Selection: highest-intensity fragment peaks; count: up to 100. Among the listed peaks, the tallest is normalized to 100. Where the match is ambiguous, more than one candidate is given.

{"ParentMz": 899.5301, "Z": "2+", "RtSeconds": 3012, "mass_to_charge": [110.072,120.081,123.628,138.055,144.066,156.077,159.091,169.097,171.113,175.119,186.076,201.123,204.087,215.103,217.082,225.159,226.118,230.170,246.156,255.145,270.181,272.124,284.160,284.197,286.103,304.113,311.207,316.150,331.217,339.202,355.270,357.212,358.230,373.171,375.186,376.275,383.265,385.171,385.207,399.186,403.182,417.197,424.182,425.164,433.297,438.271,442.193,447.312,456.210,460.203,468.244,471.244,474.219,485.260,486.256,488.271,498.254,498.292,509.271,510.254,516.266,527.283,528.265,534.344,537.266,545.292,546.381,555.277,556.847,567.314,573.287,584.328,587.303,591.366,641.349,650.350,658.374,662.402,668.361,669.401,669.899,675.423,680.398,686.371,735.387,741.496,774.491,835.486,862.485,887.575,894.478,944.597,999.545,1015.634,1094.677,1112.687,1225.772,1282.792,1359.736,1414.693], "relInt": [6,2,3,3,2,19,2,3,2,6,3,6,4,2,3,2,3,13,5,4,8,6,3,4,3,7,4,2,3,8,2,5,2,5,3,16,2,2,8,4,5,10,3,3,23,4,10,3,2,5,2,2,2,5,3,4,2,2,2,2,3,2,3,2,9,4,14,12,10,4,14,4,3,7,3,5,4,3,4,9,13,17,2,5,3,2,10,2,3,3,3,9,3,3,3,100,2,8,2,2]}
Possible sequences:
- LSTDVGIPAGLVELGK[+229.1629] (99%)
Mods: a TMT 6/10/11-plex tag on K16
Elemental formula: C78[13C]4H141N18[15N]O25
Calculated monoisotopic mass: 1797.0451 Da
Explained intensity: 63%
Bonds covered: 13 of 15
Taxon: Oceanidesulfovibrio marinus
Residues whose order the peaks leave open: L1-S2, T3-D4
Peaks accounted for: y9 at 1112.687; y2 at 433.297; y4 at 675.423; y1 at 376.275; b6 at 573.287; y3 at 546.381; cleaved tag at 230.170; b6-H2O at 555.277; b4 at 417.197; y5 at 774.491; y9^2+ at 556.847; y7 at 944.597; internal GIPA at 339.202; internal VGI at 270.181; internal DVGI at 385.207; y11 at 1282.792; internal STD at 304.113; b2 at 201.123; internal DVG at 272.124; internal STDV at 403.182; b7 at 686.371; internal TDVG at 373.171; internal PAGLV at 438.271; a6 at 545.292; b7-H2O at 668.361; b4-H2O at 399.186; internal PAGLVE at 567.314; a7 at 658.374; a5 at 488.271; internal PA at 169.097; internal PAG at 226.118; y9-H2O at 1094.677; y8 at 1015.634; b5 at 516.266; y6 at 887.575; b3-H2O at 284.160; internal STD-H2O at 286.103; internal TD at 217.082; internal DV at 215.103; internal TDV at 316.150; b5-H2O at 498.254; y10 at 1225.772; internal GI at 171.113

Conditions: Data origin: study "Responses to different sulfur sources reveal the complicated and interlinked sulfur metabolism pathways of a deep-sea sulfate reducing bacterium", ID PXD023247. Material from Oceanidesulfovibrio marinus was analysed. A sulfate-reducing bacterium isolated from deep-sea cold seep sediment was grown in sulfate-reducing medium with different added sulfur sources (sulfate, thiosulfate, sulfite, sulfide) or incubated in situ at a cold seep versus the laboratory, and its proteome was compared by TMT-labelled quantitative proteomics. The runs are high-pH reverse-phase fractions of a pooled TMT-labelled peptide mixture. Sample details: run type: fraction series; strain: CS1; material: cells. For digestion, trypsin was used. Peptides were fragmented with HCD and the spectra were recorded on Q Exactive Plus.